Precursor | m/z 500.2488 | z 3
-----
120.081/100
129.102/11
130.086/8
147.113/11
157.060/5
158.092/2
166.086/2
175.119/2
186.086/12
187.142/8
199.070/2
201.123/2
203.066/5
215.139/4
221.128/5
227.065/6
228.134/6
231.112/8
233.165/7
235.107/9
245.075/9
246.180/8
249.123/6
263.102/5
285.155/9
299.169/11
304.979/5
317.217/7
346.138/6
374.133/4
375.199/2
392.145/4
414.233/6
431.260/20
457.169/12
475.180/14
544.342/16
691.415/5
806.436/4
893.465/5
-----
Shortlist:
  EDFTLSDFINAVK - 99%
PTMs: none | Elemental formula: C68H103N15O23 | Monoisotopic mass: 1497.7351 Da | Precursor error: -7.0 ppm | Cleavages seen: 10 of 12 | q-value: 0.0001 | Protein: Ubiquitin-like modifier-activating enzyme 6 (Uba6, Q8C7R4) | Location: 964-976 | Taxon: Mus musculus | Neutral mass: 1497.725 Da | Residues the ladder does not order: E1-D2, T4-L5
Peak annotations:
-----
120.081/100 = imm(F)
129.102/11 = y1-18
130.086/8 = y1-17
147.113/11 = y1
157.060/5 = ?
158.092/2 = internal NA-28
166.086/2 = ?
175.119/2 = ?
186.086/12 = internal NA
187.142/8 = internal TL-28
199.070/2 = ?
201.123/2 = internal LS
203.066/5 = internal SD
215.139/4 = internal TL
221.128/5 = internal FT-28
227.065/6 = b2-18
228.134/6 = internal IN
231.112/8 = internal FT-18
233.165/7 = ?
235.107/9 = internal DF-28
245.075/9 = b2
246.180/8 = y2
249.123/6 = internal FT
263.102/5 = internal DF
285.155/9 = internal NAV
299.169/11 = internal INA
304.979/5 = ?
317.217/7 = y3
346.138/6 = ?
374.133/4 = b3-18
375.199/2 = internal FIN
392.145/4 = b3
414.233/6 = y4-17
431.260/20 = y4
457.169/12 = ?
475.180/14 = b4-18
544.342/16 = y5
691.415/5 = y6
806.436/4 = y7
893.465/5 = y8
-----

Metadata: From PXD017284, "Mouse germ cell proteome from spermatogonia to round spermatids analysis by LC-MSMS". Sampled organism(s): Mus musculus. Recorded for this sample: material: male germ cells; fraction: fraction 2. Proteins were proteolysed with trypsin. Instrument: Q Exactive HF, HCD.